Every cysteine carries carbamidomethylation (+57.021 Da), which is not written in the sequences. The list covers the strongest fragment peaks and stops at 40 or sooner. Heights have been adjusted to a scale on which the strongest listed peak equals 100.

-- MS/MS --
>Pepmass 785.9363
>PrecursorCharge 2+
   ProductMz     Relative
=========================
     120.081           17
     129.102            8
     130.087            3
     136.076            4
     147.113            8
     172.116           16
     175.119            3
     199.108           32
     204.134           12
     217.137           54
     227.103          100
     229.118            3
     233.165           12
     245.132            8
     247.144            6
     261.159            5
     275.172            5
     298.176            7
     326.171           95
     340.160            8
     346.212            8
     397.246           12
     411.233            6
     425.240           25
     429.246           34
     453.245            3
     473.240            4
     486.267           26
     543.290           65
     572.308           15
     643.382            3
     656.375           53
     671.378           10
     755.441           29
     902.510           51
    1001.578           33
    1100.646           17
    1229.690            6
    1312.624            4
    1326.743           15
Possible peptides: {"MIPEVVFVLGGPGAGK": "99%"}
Modifications: none | Molecular formula: C73H119N17O19S | Precursor mass error: -0.5 ppm | Bonds covered: 13 of 15 | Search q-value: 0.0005 | From protein: UMP-CMP kinase (SFRICE_026611, A0A2H1V246) | Species: Spodoptera frugiperda | Measured neutral mass: 1569.858 Da | Residues the ladder does not order: M1-I2, P12-G13
Fragment ions:
y(1) +K	147.113
y(2) +G	204.134
y(3) +A	275.172
y(5) +PG	429.246
y(6) +G	486.267
y(7) +G	543.290
y(8) +L	656.375
y(9) +V	755.441
y(10) +F	902.510
y(11) +V	1001.578
y(12) +V	1100.646
y(13) +E	1229.690
y(14) +P	1326.743
b(2) +MI	245.132
y(1)-H2O	129.102
y(1)-NH3	130.087
a(2)	217.137
internal PE-CO	199.108
internal PE	227.103
internal EV	229.118
internal VF	247.144
internal PEV	326.171
internal VVF	346.212
internal PEVV	425.240
internal PEVVF	572.308
internal PEVVFV	671.378
Imm-F	120.081

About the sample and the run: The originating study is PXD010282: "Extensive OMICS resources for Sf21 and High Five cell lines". Organisms in this study: Spodoptera frugiperda and Trichoplusia ni. Sample conditions: strain: Sf21; material: cells; extract: tryptic peptides, high pH reversed-phase prefractionated; method: MaxQuant Andromeda peak list, HCD FTMS. Protein digestion was performed with trypsin. These are deconvoluted peaks, so an ion of higher charge, the precursor included, can appear at its 1+ m/z.